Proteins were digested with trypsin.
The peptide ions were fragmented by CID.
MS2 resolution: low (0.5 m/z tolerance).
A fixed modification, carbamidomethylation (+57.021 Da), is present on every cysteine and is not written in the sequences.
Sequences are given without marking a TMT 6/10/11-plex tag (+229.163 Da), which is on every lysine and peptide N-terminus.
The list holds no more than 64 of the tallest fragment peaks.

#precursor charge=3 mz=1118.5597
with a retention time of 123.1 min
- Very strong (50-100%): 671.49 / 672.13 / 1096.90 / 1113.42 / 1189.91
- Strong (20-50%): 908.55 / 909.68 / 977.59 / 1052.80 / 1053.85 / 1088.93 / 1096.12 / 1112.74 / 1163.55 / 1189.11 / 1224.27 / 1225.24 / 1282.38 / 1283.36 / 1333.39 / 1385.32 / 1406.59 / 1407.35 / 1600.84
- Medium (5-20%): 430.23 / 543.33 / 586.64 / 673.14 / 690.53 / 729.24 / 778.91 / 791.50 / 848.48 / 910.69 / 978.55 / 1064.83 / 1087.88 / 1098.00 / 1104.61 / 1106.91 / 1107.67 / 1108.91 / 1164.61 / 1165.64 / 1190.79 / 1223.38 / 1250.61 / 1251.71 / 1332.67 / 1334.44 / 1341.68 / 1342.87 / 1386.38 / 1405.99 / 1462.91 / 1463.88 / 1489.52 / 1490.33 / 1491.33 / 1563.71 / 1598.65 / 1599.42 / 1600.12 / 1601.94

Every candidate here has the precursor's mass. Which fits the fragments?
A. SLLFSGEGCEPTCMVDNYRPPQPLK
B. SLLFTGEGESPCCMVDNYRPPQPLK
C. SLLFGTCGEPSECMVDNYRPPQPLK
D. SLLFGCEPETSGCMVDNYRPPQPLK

B; SLLFTGEGESPCCMVDNYRPPQPLK. Matches (b and y ions) = 17 for A, 24 for B, 16 for C and 16 for D.

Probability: 99%
Peak labels: {"586.64": "y3", "908.55": "y6", "1064.83": "y7", "1341.68": "y9", "671.49": "y9 2+", "729.24": "y10 2+", "778.91": "y11 2+", "1052.80": "y15 2+", "1096.12": "y16 2+", "1189.11": "y18 2+", "1282.38": "y20 2+", "1332.67": "y21 2+", "1406.59": "y22 2+", "1462.91": "y23 2+", "430.23": "b2", "543.33": "b3", "690.53": "b4", "791.50": "b5", "848.48": "b6", "977.59": "b7", "1163.55": "b9", "1250.61": "b10", "1223.38": "b19 2+", "1112.74": "precursor-H2O 3+", "909.68": "y6 isotope", "1164.61": "b9 isotope", "1251.71": "b10 isotope", "1342.87": "y9 isotope"}